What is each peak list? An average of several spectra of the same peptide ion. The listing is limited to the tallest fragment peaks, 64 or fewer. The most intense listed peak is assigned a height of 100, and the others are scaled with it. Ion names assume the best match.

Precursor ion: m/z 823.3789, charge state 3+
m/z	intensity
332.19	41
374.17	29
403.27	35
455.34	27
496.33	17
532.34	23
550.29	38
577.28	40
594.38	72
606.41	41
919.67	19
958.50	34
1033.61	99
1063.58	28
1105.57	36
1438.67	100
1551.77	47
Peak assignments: {"577.28": "b5-NH3", "594.38": "b5", "606.41": "y5", "958.50": "y8", "1105.57": "y9", "1438.67": "y12", "1551.77": "y13"}
Proposed sequence: YGC(+57.02)NVPLLLMN(+0.98)SFNTHDDTQK (prob. 0.65); else YGC(+57.02)NVPLLLMNSFN(+0.98)THDDTQK (prob. 0.10); else YGC(+57.02)N(+0.98)VPLLLMNSFNTHDDTQK (prob. 0.05); else YGC(+57.02)NVPLLLMNSFNTHDDTQ(+0.98)K (prob. 0.05)
Localization is not certain.

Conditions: The sample originates from Zea mays. Fragmentation method: HCD. The fragment scans are low resolution (about ±0.5 m/z).